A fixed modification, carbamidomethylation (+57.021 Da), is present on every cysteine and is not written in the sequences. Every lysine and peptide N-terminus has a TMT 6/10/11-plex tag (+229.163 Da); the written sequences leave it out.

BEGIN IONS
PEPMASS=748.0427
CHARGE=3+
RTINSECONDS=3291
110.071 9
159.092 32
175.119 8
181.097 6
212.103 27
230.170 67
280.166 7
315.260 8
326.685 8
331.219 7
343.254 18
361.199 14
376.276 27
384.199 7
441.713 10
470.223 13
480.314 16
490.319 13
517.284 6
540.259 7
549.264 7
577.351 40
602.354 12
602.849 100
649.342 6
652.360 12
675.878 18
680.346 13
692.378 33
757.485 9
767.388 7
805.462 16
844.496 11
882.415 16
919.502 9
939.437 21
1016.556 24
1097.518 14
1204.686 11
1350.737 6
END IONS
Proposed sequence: LHGDDN[Deamidated]GWTPNLDSNK, probability 99%
Mods: deamidation on N6
Molecular formula: C91[13C]8H150N24[15N]2O33
Calculated mass: 2241.1068 Da
Share of listed intensity explained: 62%
Bonds covered: 13 of 15
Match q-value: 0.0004
Neutral mass: 2241.106 Da
Order not fixed by the main ion series: G3-D4, W8-T9
Interpreted peaks: 110.07 [Imm-H], 159.09 [Imm-W], 212.10 [PN internal], 230.17 [whole tag], 315.26 [a1], 326.69 [b4^2], 343.25 [b1], 376.28 [y1], 384.20 [b5^2], 441.71 [b6^2], 470.22 [b7^2], 480.31 [b2], 490.32 [y2], 577.35 [y3], 652.36 [b4], 692.38 [y4], 767.39 [b5], 805.46 [y5], 882.42 [b6], 919.50 [y6], 939.44 [b7], 1016.56 [y7]

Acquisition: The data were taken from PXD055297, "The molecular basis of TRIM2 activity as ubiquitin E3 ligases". The study's record names Homo sapiens and Mus musculus. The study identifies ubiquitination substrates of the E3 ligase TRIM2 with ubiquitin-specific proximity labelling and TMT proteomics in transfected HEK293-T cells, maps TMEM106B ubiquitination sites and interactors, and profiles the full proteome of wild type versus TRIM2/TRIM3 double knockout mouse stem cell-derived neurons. Sample details: method: TMT isobaric labelling, high pH reversed-phase fractionation, nanoLC-MS/MS DDA; fraction: fraction 10. The digestion used trypsin. Fragmentation | HCD.